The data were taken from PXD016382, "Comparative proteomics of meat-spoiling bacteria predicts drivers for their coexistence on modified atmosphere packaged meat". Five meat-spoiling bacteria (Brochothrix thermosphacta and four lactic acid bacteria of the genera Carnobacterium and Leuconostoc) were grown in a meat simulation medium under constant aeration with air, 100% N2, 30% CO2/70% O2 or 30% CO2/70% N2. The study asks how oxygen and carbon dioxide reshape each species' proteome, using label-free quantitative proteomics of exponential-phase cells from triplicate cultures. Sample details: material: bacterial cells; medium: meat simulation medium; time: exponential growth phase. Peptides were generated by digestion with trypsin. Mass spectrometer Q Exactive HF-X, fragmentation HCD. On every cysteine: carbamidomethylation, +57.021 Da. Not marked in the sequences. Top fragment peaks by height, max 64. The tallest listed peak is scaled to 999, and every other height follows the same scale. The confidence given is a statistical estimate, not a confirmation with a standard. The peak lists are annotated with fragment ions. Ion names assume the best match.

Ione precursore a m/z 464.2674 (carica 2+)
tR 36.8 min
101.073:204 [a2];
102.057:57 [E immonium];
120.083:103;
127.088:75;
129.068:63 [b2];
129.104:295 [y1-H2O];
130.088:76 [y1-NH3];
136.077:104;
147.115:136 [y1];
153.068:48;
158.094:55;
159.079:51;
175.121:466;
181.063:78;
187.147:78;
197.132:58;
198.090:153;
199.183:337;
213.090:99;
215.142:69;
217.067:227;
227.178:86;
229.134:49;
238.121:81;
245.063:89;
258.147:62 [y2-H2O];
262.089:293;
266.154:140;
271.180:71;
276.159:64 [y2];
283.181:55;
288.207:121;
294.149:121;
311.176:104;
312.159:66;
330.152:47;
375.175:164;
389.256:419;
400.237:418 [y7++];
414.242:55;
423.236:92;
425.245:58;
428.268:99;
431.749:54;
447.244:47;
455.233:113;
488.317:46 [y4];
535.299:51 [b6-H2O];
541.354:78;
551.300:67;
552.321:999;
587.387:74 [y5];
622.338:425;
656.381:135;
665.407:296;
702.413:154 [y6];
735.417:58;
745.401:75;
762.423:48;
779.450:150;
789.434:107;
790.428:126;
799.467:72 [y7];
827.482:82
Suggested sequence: GAPDVLVEK (confident)
Modified residues: none; Formula: C41H70N10O14; Theoretical neutral mass: 926.5073 Da; Precursor error: +13.9 ppm; Backbone bonds with an ion: 6 of 8; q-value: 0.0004; Residues the ladder does not order: G1-A2, L6-V7
Probably mixed in: M(ox)NIYTIR, 2+, precursor 463.75. Ions: y1 175.121, b2 262.089, y2 288.207, b3 375.175, y3 389.256, y4 552.321, y5 665.407, y6 779.450